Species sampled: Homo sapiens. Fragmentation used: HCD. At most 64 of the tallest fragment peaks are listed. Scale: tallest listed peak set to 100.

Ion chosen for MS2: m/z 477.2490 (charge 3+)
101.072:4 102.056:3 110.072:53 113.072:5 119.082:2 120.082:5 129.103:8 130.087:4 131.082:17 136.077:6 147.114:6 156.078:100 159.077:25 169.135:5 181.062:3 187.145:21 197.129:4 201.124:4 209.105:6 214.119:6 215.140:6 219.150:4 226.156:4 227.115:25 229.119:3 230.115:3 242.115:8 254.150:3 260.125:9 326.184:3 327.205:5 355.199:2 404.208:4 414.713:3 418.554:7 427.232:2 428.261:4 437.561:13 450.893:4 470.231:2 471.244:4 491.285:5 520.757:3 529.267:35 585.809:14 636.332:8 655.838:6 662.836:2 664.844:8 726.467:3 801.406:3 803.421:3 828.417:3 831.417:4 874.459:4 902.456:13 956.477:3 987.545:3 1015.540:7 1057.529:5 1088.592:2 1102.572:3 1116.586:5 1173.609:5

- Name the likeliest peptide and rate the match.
  1) TGTLTQNRMTVAH, 99%

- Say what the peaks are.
  immonium Q: 101.07
immonium H: 110.07
a2: 131.08
y1: 156.08
b2: 159.08
int(TL-CO): 187.15
int(TL-H2O): 197.13
int(TV): 201.12
y2-H2O: 209.11
y4²⁺: 214.12
int(TL): 215.14
y2: 227.12
int(TQ): 230.12
b3-H2O: 242.12
b3: 260.13
y3: 326.18
b4-H2O: 355.20
y7²⁺: 414.71
y4: 427.23
y8-NH3²⁺: 470.23
precursor-H2O³⁺: 471.24
y9-NH3²⁺: 520.76
y9²⁺: 529.27
y10²⁺: 585.81
y11²⁺: 636.33
y12-H2O²⁺: 655.84
y12²⁺: 664.84
y7: 828.42
y8: 956.48
y9: 1057.53

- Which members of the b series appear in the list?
  b2 and b3.

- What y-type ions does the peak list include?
  y1, y2, y3, y4, y7, y8, y9, y10, y11 and y12.

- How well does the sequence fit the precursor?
  Against the calculated m/z of 477.2454, the error is +7.6 ppm.